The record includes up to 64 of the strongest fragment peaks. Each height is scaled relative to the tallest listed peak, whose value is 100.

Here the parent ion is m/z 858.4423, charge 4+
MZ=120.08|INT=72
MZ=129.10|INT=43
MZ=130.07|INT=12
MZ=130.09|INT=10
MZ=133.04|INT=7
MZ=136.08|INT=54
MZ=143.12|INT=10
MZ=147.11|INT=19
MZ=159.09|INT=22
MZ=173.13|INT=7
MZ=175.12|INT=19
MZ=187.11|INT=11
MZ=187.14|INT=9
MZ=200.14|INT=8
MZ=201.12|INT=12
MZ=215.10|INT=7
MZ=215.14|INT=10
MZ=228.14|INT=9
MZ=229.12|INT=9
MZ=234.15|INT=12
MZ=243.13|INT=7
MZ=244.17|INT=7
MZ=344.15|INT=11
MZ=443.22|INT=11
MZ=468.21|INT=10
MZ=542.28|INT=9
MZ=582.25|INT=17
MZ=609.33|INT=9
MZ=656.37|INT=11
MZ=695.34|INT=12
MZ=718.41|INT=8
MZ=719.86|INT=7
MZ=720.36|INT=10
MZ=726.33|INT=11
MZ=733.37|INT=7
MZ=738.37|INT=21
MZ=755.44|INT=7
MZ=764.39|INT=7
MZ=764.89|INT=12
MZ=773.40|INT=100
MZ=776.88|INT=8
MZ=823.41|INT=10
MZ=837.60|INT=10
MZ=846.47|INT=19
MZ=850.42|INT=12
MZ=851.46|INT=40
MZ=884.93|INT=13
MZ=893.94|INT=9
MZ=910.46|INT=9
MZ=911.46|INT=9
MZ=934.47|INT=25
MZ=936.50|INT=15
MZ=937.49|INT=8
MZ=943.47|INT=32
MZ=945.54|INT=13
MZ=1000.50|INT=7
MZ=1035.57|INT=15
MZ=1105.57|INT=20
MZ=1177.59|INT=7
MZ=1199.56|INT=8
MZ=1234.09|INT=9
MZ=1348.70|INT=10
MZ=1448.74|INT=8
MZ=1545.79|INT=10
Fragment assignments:
- y1 +K, 147.11
- y2 +S, 234.15
- y5 +FDL, 609.33
- y6 +E, 738.37
- y7 +I, 851.46
- y13, 1448.74
- y14 +P, 1545.79
- y14++, 773.40
- b12++, 719.86
- b13++ +N, 776.88
- b14++ +F, 850.42
- b15++ +S, 893.94
- b16++ +V, 943.47
- b22++, 1234.09
- y1-H2O, 129.10
- y1-NH3, 130.09
- y6-H2O, 720.36
- y14-H2O++, 764.39
- y14-NH3++, 764.89
- b15-H2O++, 884.93
- b16-H2O++, 934.47
- internal SL-CO, 173.13
- internal SV, 187.11
- internal NI-CO, 200.14
- internal SL, 201.12
- internal LE-CO, 215.14
- internal NI, 228.14
- internal DL, 229.12
- internal LE, 243.13
- internal PPSGE, 468.21
- internal PPSGEN, 582.25
- Imm-F, 120.08
- Imm-W, 159.09
Likeliest peptide: VKWDHSLEWSVANFSVPPSGENIIEFDLSK, probability 0.90
Modified residues: none
Chemical formula: C158H232N38O48
Explained intensity: 62%
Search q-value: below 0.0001
Protein match: Fatty acid synthase (A0A8R2R2F9)
Location: 847-876
Protein's organism: Bombyx mori
Observed mass: 3429.740 Da

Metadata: Organism(s): Bombyx mori. The sample: extract: HILIC glycopeptide enrichment, trypsin in-solution digest. Protease for the digest: trypsin. The mass spectrometer used was Q Exactive HF, with HCD as the fragmentation method.